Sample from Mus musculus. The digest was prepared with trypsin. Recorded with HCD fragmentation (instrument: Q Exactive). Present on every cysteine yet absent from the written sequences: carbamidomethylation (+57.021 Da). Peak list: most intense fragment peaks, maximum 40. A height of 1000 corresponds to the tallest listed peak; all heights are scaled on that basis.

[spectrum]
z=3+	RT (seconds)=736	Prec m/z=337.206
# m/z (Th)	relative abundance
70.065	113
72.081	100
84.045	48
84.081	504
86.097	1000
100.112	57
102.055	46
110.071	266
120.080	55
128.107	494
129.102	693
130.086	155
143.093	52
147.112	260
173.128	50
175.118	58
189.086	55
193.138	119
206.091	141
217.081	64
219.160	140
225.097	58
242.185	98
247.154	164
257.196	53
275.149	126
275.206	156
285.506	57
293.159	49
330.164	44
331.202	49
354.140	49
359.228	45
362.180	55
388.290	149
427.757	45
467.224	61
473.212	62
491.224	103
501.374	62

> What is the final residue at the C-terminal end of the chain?
Lysine, symbol K.

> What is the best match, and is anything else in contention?
[Acetyl]-IHSEILKK 90%

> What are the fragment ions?
- y1 +K, 147.112
- y2 +K, 275.206
- y3 +L, 388.290
- y4 +I, 501.374
- y6²⁺ +SE, 359.228
- y7²⁺ +H, 427.757
- y7³⁺, 285.506
- b2 +[Acetyl]-IH, 293.159
- y1-H2O, 129.102
- y1-NH3, 130.086
- y2-H2O, 257.196
- b2-H2O, 275.149
- b3-H2O, 362.180
- b4-H2O, 491.224
- a1, 128.107
- p-H2O³⁺, 331.202
- int(SE-CO), 189.086
- int(SE), 217.081
- int(HS), 225.097
- int(LK), 242.185
- int(SEI), 330.164
- int(HSE), 354.140
- int(HSEI), 467.224
- immonium E-H2O, 84.045
- immonium K-NH3, 84.081
- immonium L/I, 86.097
- immonium E, 102.055
- immonium H, 110.071